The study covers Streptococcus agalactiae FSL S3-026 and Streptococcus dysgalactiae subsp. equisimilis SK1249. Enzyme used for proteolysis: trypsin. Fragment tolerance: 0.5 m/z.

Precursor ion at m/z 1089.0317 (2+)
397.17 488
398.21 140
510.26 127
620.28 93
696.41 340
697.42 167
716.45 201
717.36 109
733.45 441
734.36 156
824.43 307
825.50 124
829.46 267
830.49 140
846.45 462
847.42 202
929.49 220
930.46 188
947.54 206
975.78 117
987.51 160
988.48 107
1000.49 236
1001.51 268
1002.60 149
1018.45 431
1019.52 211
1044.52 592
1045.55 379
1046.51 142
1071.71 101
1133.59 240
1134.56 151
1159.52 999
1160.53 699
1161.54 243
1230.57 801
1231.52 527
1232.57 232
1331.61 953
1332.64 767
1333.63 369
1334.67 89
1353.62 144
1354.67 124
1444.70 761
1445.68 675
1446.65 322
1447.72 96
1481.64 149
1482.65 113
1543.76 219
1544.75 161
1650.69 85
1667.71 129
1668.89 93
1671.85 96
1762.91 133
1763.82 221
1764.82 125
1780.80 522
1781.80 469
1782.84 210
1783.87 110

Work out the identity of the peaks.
{"397.17": "y3 +SYK", "510.26": "y4 +I", "696.41": "y5 +W", "824.43": "y6 +Q", "987.51": "y7 +Y", "1044.52": "y8 +G", "1159.52": "y9 +D", "1230.57": "y10 +A", "1331.61": "y11 +T", "1444.70": "y12 +L", "1543.76": "y13 +V", "1671.85": "y14 +Q", "733.45": "b6", "846.45": "b7 +L", "947.54": "b8 +T", "1018.45": "b9 +A", "1133.59": "b10 +D", "1353.62": "b12 +GY", "1481.64": "b13 +Q", "1667.71": "b14 +W", "1780.80": "b15 +I", "716.45": "b6-NH3", "829.46": "b7-NH3", "929.49": "b8-H2O", "1000.49": "b9-H2O", "1001.51": "b9-NH3", "1650.69": "b14-NH3", "1762.91": "b15-H2O", "1763.82": "b15-NH3", "398.21": "y3 M+1", "697.42": "y5 M+1", "717.36": "b6-NH3 M+1", "734.36": "b6 M+1", "825.50": "y6 M+1", "830.49": "b7-NH3 M+1", "847.42": "b7 M+1", "988.48": "y7 M+1", "1002.60": "b9-NH3 M+1", "1019.52": "b9 M+1", "1045.55": "y8 M+1", "1134.56": "b10 M+1", "1160.53": "y9 M+1", "1231.52": "y10 M+1", "1332.64": "y11 M+1", "1354.67": "b12 M+1", "1445.68": "y12 M+1", "1482.65": "b13 M+1", "1544.75": "y13 M+1", "1668.89": "b14 M+1", "1764.82": "b15-NH3 M+1", "1781.80": "b15 M+1"}

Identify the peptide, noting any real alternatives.
1. INYDQVLTADGYQWISYK: confident

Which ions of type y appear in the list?
y3, y4, y5, y6, y7, y8, y9, y10, y11, y12, y13 and y14.

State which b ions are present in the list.
b6, b7, b8, b9, b10, b12, b13, b14 and b15.

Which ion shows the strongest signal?
Assignment for m/z 1159.52: y9, i.e. the last 9 residues (DGYQWISYK), charge 1+.

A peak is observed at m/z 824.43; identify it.
m/z 824.43 represents y6, namely the last 6 residues (QWISYK), charge 1+.